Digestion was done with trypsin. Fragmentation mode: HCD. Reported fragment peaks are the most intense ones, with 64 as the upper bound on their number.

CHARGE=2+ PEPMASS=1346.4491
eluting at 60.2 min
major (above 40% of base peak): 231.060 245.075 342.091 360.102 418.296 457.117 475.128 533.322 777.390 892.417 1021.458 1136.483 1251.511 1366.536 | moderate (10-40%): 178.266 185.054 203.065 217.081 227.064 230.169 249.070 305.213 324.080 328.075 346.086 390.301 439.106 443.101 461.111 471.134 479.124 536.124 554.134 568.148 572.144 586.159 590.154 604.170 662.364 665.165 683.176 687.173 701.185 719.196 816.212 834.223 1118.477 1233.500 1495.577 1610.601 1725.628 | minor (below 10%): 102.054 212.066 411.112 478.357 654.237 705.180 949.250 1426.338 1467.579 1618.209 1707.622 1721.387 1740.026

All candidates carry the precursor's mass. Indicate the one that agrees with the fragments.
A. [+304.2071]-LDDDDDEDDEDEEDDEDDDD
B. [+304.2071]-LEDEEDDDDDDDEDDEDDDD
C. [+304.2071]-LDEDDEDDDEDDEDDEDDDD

The peptide is [+304.2071]-LDEDDEDDDEDDEDDEDDDD (C). Tally of matched b and y ions: 5 for A, 7 for B and 14 for C.

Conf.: very strong
Annotation: 249.070 [y2] | 479.124 [y4] | 418.296 [b1] | 533.322 [b2] | 662.364 [b3] | 777.390 [b4] | 892.417 [b5] | 1021.458 [b6] | 1136.483 [b7] | 1251.511 [b8] | 1366.536 [b9] | 1495.577 [b10] | 1610.601 [b11] | 1725.628 [b12] | 231.060 [y2-18] | 346.086 [y3-18] | 461.111 [y4-18] | 590.154 [y5-18] | 705.180 [y6-18] | 949.250 [y8-18] | 1118.477 [b7-18] | 1233.500 [b8-18] | 1707.622 [b12-18] | 390.301 [a1] | 1467.579 [a10] | 217.081 [internal DE-28] | 227.064 [internal DE-18] | 245.075 [internal DE] | 342.091 [internal DED-18] | 360.102 [internal DED] | 475.128 [internal DEDD] | 102.054 [imm. E] | 305.213 [cleaved tag]